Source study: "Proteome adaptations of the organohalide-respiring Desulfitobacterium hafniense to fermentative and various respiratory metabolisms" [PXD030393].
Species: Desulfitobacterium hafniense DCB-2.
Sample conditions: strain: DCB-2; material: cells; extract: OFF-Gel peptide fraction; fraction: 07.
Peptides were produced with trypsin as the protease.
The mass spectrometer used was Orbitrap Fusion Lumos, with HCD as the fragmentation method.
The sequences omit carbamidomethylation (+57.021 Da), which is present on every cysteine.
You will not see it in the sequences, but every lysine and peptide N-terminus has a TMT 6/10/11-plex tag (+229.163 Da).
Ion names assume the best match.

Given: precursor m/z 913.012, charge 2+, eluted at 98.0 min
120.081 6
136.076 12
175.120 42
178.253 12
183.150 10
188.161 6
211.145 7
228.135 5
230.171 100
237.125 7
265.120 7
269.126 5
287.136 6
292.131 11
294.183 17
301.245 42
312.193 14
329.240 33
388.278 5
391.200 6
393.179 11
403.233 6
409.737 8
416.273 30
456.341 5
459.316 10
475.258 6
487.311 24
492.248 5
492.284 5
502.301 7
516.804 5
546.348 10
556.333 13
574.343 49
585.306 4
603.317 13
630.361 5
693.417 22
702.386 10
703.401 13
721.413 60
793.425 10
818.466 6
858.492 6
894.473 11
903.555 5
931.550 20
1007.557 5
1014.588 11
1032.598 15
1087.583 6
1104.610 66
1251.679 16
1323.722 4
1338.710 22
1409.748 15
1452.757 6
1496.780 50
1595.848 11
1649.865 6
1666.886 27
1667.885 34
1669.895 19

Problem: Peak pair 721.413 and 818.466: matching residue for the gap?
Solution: A gap of 97.053 fits proline (P), residue mass 97.053.

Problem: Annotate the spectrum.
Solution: {"175.120": "y1", "403.233": "y3", "502.301": "y4", "630.361": "y5", "793.425": "y6", "894.473": "y7", "1007.557": "y8", "1104.610": "y9", "1251.679": "y10", "1338.710": "y11", "1409.748": "y12", "1496.780": "y13", "329.240": "b1", "416.273": "b2", "487.311": "b3", "574.343": "b4", "721.413": "b5", "818.466": "b6", "931.550": "b7", "1032.598": "b8", "1323.722": "b10", "287.136": "y2-NH3", "1087.583": "y9-NH3", "556.333": "b4-H2O", "703.401": "b5-H2O", "1014.588": "b8-H2O", "301.245": "a1", "388.278": "a2", "459.316": "a3", "546.348": "a4", "693.417": "a5", "903.555": "a7", "183.150": "internal PI-CO", "211.145": "internal PI", "228.135": "internal QV", "237.125": "internal TY-CO", "265.120": "internal TY", "292.131": "internal YQ", "294.183": "internal PIT-H2O", "312.193": "internal PIT", "391.200": "internal YQV", "393.179": "internal TYQ", "475.258": "internal PITY", "492.248": "internal TYQV", "603.317": "internal PITYQ", "702.386": "internal PITYQV", "120.081": "imm. F", "136.076": "imm. Y", "230.171": "cleaved tag"}

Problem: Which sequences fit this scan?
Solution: VSASFPITYQVVER - confident, 99%

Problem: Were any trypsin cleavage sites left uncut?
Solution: None were missed.

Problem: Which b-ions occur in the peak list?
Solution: b1, b2, b3, b4, b5, b6, b7, b8 and b10.

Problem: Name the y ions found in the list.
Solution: y1, y3, y4, y5, y6, y7, y8, y9, y10, y11, y12 and y13.

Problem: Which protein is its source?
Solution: Type IV pilus assembly PilZ (Dhaf_4131, B8FTP8), residues 105 to 118.